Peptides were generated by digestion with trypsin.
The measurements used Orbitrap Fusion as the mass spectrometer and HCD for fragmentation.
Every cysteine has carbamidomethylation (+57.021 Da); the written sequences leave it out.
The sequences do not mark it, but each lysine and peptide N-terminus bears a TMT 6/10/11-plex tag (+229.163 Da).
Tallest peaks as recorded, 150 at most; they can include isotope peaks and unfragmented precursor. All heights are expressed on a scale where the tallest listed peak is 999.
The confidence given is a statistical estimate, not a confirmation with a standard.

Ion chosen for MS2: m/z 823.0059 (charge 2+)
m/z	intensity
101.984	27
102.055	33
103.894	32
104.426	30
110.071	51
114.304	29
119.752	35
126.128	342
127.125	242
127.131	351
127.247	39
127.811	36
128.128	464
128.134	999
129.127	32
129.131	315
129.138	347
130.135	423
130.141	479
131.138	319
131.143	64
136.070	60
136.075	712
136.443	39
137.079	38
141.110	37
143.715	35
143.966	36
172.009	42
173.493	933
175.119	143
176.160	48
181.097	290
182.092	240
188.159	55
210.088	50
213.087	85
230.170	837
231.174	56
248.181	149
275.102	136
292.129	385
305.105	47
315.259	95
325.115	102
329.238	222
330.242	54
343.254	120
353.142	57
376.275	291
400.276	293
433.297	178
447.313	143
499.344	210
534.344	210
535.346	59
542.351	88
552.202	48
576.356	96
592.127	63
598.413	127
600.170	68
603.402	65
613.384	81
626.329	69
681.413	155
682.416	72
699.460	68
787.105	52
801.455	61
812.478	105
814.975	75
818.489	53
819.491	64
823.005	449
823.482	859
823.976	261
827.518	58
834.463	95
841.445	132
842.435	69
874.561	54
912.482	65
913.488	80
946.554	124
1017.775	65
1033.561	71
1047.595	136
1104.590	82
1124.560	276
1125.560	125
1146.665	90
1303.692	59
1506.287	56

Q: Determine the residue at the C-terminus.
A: Lysine, written K.

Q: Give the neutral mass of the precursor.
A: In daltons, 1643.997, from (m/z − 1.00728) × 2.

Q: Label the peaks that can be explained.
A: tag reporter at 128.134, whole tag at 230.170, tag reporter at 130.141, tag reporter at 128.128, precursor 2+ at 823.005, tag reporter at 130.135, tag reporter at 127.131, tag reporter at 129.138, tag reporter at 126.128, tag reporter at 131.138, tag reporter at 129.131, b2 at 400.276, y1 at 376.275, tag reporter at 127.125, b1 at 329.238, b3 at 499.344, y2 at 433.297, y9 at 1047.595, b4 at 598.413, y8 at 946.554, y10 at 1146.665, b5 at 699.460, y4 at 603.402, tag reporter at 131.143, b7 at 827.518, whole tag isotope at 231.174, b1 isotope at 330.242, y6 at 818.489, tag reporter at 129.127

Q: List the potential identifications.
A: VAVVTGANTGIGK
Confidence: 99%
Also possible: none found